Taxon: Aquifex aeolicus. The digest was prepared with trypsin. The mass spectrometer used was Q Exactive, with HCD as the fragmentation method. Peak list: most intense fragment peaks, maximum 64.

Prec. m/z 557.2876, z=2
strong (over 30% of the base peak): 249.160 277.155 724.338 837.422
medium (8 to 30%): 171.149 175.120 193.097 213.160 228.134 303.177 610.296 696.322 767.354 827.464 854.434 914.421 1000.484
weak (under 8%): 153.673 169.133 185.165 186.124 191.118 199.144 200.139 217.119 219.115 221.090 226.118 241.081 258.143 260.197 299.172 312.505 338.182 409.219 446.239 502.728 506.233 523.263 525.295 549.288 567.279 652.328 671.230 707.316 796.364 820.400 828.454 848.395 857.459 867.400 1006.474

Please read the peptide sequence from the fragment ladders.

Given a precursor m/z of 557.2876 and a charge of 2+, the neutral mass equals 1112.561 Da.

y ions, from the C-terminus, starting at water plus a proton (19.018):
y1 175.120: +156.102 = R
y2 338.182: +163.062 = Y
y3 409.219: +71.037 = A
y4 523.263: +114.044 = N
y5 610.296: +87.033 = S
y6 724.338: +114.042 = N
y7 837.422: +113.084 = L/I
y8 1000.484: +163.062 = Y
Mass difference, last y ion to MH+: 113.08 = L/I

Peptide match LYINSNAYR; calc. mass 1112.561 Da. These steps cannot tell L from I.

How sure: confident
Ion assignments:
175.120 → y1
200.139 → int(IN-CO)
228.134 → int(IN)
249.160 → a2
277.155 → b2
338.182 → y2
409.219 → y3
506.233 → y4-NH3
523.263 → y4
610.296 → y5
707.316 → y6-NH3
724.338 → y6
820.400 → y7-NH3
837.422 → y7
1000.484 → y8